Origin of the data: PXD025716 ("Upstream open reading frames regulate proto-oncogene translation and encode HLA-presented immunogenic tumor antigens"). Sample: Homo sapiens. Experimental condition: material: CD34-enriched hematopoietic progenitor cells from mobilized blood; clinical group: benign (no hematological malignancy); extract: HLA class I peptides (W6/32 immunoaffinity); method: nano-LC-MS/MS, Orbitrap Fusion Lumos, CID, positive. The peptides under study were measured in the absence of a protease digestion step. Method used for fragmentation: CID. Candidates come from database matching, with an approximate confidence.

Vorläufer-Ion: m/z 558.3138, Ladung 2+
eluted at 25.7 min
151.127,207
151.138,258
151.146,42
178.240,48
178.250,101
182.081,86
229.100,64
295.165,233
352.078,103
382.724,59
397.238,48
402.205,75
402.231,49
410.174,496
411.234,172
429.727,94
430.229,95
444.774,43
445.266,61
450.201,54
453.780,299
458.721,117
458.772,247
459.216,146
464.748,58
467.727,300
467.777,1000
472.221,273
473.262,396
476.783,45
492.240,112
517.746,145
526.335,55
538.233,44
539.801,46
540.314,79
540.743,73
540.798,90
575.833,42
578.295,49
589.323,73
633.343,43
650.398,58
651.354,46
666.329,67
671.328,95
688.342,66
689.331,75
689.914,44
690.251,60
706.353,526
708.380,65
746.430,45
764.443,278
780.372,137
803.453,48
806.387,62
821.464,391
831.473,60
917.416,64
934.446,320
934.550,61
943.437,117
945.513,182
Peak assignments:
- 182.081: y1
- 295.165: y2
- 402.231: b8-H2O²⁺
- 411.234: b8²⁺
- 458.772: b9-H2O²⁺
- 464.748: y8-NH3²⁺
- 467.777: b9²⁺
- 473.262: y8²⁺
- 589.323: b6-H2O
- 708.380: b7
- 803.453: b8-H2O
- 821.464: b8
- 831.473: y7
- 934.550: b9
- 945.513: y8
Proposed peptide: AVNGKHTLLY
Certainty: 99%
Mods: none; Molecular formula: C51H82N14O14; Theoretical neutral mass: 1114.6135 Da; Matched intensity: 35%; Cleavages seen: 5 of 9; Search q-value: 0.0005; Neutral mass: 1114.613 Da
Looks chimeric with: ATYNKQPMY, 2+, precursor 558.26. Ions: y3 410.174, b4 450.201, y4 538.233, b5 578.295, y5 666.329, b6 706.353, y6 780.372, b8 934.446, y7 943.437